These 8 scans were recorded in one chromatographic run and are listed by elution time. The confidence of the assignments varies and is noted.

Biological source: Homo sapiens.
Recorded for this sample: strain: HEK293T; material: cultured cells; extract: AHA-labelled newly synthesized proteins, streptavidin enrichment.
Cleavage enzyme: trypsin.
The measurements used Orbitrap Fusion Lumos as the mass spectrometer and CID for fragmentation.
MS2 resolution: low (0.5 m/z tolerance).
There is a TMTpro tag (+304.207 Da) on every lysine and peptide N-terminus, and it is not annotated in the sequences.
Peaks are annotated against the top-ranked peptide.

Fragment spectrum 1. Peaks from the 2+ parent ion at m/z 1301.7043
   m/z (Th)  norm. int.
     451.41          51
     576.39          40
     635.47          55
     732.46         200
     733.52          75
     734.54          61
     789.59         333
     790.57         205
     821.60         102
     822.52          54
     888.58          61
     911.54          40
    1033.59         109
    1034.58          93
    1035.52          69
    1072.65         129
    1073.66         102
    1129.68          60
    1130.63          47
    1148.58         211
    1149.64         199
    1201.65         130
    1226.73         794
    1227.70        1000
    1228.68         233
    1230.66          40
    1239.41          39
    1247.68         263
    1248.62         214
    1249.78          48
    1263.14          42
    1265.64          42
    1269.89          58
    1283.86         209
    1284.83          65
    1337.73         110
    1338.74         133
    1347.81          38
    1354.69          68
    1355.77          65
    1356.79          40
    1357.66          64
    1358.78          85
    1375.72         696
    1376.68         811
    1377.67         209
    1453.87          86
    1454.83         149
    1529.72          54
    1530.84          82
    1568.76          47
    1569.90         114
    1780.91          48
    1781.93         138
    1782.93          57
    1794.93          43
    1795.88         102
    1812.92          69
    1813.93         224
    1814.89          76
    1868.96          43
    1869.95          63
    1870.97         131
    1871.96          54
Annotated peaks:
ion	m/z
y1 +K	451.41
y3 +PS	635.47
y4 +P	732.46
y5 +G	789.59
y6 +V	888.58
y8 +PS	1072.65
y9 +G	1129.68
y10 +P	1226.73
y11 +Q	1354.69
y12 +V	1453.87
y13 +D	1568.76
y15 +PD	1780.91
b3 +ALS	576.39
b6 +GTS	821.60
b8 +PD	1033.59
b9 +D	1148.58
b10 +V	1247.68
b11 +Q	1375.72
b13 +PG	1529.72
b16 +PSV	1812.92
b17 +G	1869.95
y11-17	1337.73
b10-17	1230.66
b11-18	1357.66
b11-17	1358.78
b12-18	1454.83
b16-18	1794.93
b16-17	1795.88
a11	1347.81
y4 M+1	733.52
y5 M+1	790.57
b6 M+1	822.52
y8 M+1	1073.66
b10 M+1	1248.62
y11 M+1	1355.77
Best match: ALSGTSPDDVQPGPSVGPPSK selected as M+1 (95%)
Mods: only the fixed ones; Theoretical neutral mass: 2600.3943 Da

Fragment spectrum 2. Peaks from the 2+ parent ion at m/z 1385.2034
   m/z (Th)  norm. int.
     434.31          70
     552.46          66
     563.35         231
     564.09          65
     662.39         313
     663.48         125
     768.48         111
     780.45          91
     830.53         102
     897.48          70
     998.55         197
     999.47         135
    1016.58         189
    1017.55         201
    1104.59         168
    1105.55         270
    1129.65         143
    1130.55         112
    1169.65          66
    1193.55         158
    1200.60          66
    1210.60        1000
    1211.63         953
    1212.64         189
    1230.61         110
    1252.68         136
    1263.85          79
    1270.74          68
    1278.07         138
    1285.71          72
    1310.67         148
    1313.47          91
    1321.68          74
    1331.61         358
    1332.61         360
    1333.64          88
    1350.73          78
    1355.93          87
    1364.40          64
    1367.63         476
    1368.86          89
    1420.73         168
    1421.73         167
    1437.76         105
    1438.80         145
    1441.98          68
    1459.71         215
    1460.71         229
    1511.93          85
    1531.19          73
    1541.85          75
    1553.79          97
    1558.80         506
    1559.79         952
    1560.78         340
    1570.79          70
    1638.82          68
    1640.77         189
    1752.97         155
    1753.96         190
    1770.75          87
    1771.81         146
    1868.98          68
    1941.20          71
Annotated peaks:
ion	m/z
y2 +TK	552.46
y4 +SE	768.48
y5 +E	897.48
y8 +PDT	1210.60
y10 +Q(deam)V	1438.80
y11 +D	1553.79
y12 +S	1640.77
y13 +L	1753.96
y14 +D	1868.98
b2 +EE	563.35
b3 +V	662.39
b5 +PA	830.53
b7 +AD	1016.58
b8 +L	1129.65
b10 +SD	1331.61
b11 +Q(deam)	1460.71
b12 +V	1559.79
b14 +PD	1771.81
y8-17	1193.55
y10-18	1420.73
b12-18	1541.85
b13-18	1638.82
y6 or b7-18	998.55
b3 M+1	663.48
b8 M+1	1130.55
y8 M+1	1211.63
b10 M+1	1332.61
b12 M+1	1560.78
Best match: EEVPAADLSDQ(deam)VPDTESETK (75%) or EEVPAADLSDQVPDTESETK selected as M+1 (15%)
Deamidation and a 13C precursor both add about 1 Da.

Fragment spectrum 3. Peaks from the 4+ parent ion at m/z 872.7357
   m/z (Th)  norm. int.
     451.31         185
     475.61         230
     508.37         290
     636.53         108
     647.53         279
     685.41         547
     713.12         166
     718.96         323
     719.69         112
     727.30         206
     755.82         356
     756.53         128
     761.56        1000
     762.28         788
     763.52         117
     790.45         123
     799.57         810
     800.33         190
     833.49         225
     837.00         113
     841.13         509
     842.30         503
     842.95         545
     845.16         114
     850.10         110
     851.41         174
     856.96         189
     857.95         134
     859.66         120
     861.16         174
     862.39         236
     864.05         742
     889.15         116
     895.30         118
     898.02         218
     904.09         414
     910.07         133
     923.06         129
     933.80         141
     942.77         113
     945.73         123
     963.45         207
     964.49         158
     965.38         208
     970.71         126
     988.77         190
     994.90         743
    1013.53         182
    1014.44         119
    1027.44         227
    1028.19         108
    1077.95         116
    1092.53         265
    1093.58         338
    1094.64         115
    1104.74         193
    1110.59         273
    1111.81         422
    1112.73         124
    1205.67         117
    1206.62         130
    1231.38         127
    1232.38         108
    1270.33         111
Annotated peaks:
ion	m/z
y8	862.39
y9 +T	963.45
y10 +E	1092.53
y11 +I	1205.67
b9(2+)	970.71
b11(2+) +IT	1077.95
b11(3+)	718.96
b13(3+) +QI	799.57
y7 or b12(3+)	761.56
y9 M+1	964.49
Best match: KPDAKPENFITQIETTPTETASR selected as M+1 (50%) or KPDAKPEN(deam)FITQIETTPTETASR (25%) or KPDAKPENFITQ(deam)IETTPTETASR (5%)

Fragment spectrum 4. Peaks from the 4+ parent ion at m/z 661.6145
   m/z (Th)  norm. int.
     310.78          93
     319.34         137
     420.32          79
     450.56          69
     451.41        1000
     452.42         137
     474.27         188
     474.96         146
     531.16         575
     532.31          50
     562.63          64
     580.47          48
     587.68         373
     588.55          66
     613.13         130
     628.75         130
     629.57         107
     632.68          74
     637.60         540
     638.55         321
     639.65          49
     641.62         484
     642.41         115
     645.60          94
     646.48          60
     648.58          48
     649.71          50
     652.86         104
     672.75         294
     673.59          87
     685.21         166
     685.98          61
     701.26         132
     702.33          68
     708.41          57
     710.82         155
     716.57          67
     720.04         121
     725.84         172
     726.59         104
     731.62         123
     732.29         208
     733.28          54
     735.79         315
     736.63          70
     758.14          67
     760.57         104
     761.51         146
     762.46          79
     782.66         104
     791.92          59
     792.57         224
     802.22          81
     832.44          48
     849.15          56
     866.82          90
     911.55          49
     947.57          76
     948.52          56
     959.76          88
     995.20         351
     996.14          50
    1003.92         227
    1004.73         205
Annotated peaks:
ion	m/z
y1 +K	451.41
y2 +W	637.60
y2(2+)	319.34
y3 +A	708.41
y8(2+)	613.13
y9(2+) +G	641.62
y10(2+) +S	685.21
y11(2+) +T	735.79
y12(2+) +L	791.92
b10(2+)	710.82
b14(2+)	911.55
b16(2+) +NA	1003.92
b15-18(2+)	959.76
b16-18(2+)	995.20
y1 M+1	452.42
Best match: INTQ(deam)WLLTSGTTEANAWK (50%) or IN(deam)TQWLLTSGTTEANAWK (15%) or INTQWLLTSGTTEAN(deam)AWK (10%) or INTQWLLTSGTTEANAWK selected as M+1 (5%)

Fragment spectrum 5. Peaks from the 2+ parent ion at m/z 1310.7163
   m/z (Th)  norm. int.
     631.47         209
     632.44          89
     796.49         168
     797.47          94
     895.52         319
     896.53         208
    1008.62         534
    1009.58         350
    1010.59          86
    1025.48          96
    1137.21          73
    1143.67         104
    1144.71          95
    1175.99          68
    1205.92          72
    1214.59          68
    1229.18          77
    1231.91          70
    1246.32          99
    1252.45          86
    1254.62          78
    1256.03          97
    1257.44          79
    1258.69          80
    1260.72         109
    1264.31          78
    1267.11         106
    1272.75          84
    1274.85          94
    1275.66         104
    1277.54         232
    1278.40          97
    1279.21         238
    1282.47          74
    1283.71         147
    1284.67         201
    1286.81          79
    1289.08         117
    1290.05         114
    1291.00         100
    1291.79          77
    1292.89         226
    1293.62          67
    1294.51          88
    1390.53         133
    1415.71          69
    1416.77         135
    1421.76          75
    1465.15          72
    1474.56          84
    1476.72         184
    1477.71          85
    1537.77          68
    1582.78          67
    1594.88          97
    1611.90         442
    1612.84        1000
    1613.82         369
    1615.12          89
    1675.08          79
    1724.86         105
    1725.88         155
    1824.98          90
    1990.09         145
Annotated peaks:
ion	m/z
y5	631.47
y11	1143.67
y12 +A	1214.59
y14 +N(deam)S	1416.77
y16 +PV	1612.84
y17 +I	1725.88
y18 +V	1824.98
b4	796.49
b5 +V	895.52
b6 +I	1008.62
b17	1990.09
y13-18	1283.71
y13-17	1284.67
y16-18	1594.88
y5 M+1	632.44
b4 M+1	797.47
b5 M+1	896.53
b6 M+1	1009.58
y11 M+1	1144.71
y16 M+1	1613.82
Best match: NTFEVIPVN(deam)SAGSPVGDVPFIR (55%) or NTFEVIPVNSAGSPVGDVPFIR selected as M+1 (30%) or N(deam)TFEVIPVNSAGSPVGDVPFIR (5%)
Deamidation and a 13C precursor both add about 1 Da.

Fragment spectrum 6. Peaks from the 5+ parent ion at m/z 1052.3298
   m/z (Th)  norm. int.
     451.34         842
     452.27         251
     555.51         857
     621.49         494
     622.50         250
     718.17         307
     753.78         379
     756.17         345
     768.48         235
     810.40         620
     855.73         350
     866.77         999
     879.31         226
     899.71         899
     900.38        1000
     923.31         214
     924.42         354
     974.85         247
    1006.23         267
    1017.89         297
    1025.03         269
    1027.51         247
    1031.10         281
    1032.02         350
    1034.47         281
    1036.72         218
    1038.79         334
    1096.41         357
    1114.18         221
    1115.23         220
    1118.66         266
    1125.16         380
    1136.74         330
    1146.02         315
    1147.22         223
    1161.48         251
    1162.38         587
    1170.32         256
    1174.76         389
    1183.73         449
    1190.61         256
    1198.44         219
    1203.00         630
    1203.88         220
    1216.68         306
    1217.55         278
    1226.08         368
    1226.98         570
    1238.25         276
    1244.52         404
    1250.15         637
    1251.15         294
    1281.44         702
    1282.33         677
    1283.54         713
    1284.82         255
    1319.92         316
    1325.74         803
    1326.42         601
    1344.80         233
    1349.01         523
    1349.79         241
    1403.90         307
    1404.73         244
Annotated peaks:
ion	m/z
y1 +K	451.34
y3 +GI	621.49
y4 +F	768.48
y5 +S	855.73
y11(2+)	756.17
y13(2+) +FV	879.31
y15(2+) +WE	1036.72
y20(2+)	1281.44
y22(2+) +NM	1403.90
b5(2+)	555.51
b8(2+) +PEV	718.17
b9(2+) +A	753.78
b11(2+) +LL	866.77
b12(2+) +D	924.42
b13(2+) +T	974.85
b14(2+) +Q	1038.79
b15(2+) +D	1096.41
b19(2+)	1349.01
y9 or b18(2+)	1283.54
y1 M+1	452.27
y3 M+1	622.50
Best match: TASIKPEVALLDTQDMENMSDDDGWEFVNLGDQQSFGIK selected as M+1 (75%) or TASIKPEVALLDTQDMENMSDDDGWEFVN(deam)LGDQQSFGIK (10%) or TASIKPEVALLDTQDMEN(deam)MSDDDGWEFVNLGDQQSFGIK (5%)
Deamidation and a 13C precursor both add about 1 Da.

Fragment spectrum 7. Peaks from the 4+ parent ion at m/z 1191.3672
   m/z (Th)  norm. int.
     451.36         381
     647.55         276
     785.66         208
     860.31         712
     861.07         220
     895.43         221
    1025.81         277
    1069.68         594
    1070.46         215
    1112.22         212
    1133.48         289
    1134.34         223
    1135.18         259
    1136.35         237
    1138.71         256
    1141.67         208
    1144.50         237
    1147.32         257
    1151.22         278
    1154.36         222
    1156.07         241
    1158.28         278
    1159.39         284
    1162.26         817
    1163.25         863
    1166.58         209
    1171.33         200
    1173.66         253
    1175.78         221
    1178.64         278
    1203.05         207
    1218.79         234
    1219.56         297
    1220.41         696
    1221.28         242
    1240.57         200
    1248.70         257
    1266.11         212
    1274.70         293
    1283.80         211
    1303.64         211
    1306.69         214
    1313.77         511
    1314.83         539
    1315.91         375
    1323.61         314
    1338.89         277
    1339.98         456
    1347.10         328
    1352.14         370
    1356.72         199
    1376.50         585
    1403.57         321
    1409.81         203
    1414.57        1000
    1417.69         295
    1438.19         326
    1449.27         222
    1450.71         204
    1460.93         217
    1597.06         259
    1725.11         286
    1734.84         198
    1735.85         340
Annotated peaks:
ion	m/z
y1 +K	451.36
y12(2+)	860.31
y17(2+)	1133.48
y18(2+) +G	1162.26
y19(2+) +I	1218.79
y21(2+) +QQ	1347.10
y22(2+) +L	1403.57
b10	1313.77
b13(2+) +GQA	785.66
b20(2+)	1163.25
b21(2+) +I	1219.56
b20-18(2+)	1154.36
Best match: QNLLQAAGNVGQASGELLQQIGESDTDPHFQDALM(ox)QLAK selected as M+2 (15%) or QNLLQAAGNVGQASGELLQQIGESDTDPHFQ(deam)DALM(ox)QLAK selected as M+1 (10%) or QNLLQAAGNVGQASGELLQQIGESDTDPHFQDALM(ox)Q(deam)LAK selected as M+1 (10%) or QNLLQAAGNVGQASGELLQ(deam)QIGESDTDPHFQDALM(ox)QLAK selected as M+1 (10%)
Deamidation and a 13C precursor both add about 1 Da.

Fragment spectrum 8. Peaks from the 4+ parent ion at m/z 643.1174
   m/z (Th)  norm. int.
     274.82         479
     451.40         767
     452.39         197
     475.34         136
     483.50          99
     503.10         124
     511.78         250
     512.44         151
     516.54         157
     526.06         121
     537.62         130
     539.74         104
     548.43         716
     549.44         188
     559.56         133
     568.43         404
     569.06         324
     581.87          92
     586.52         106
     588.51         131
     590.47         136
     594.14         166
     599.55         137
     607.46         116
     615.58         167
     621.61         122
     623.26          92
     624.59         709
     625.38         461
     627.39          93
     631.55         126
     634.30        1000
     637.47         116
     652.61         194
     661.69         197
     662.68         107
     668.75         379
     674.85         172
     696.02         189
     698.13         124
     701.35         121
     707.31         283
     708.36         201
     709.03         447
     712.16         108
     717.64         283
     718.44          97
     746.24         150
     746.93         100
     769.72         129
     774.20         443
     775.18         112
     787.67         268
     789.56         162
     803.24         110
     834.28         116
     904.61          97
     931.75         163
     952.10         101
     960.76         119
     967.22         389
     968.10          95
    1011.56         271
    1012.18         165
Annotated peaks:
ion	m/z
y1 +K	451.40
y2 +P	548.43
y2(2+)	274.82
y7(2+)	568.43
y8(2+) +W	661.69
y9(2+) +T	712.16
y10(2+) +D	769.72
y11(2+) +E	834.28
b4	789.56
b8(2+)	624.59
b9(2+) +W	717.64
b10(2+) +L	774.20
b13(2+) +PYL	960.76
y1 M+1	452.39
y2 M+1	549.44
Best match: LLEELEDTWLPYLTPK selected as M+1 (99%)
Mods: only the fixed ones; Theoretical neutral mass: 2567.4384 Da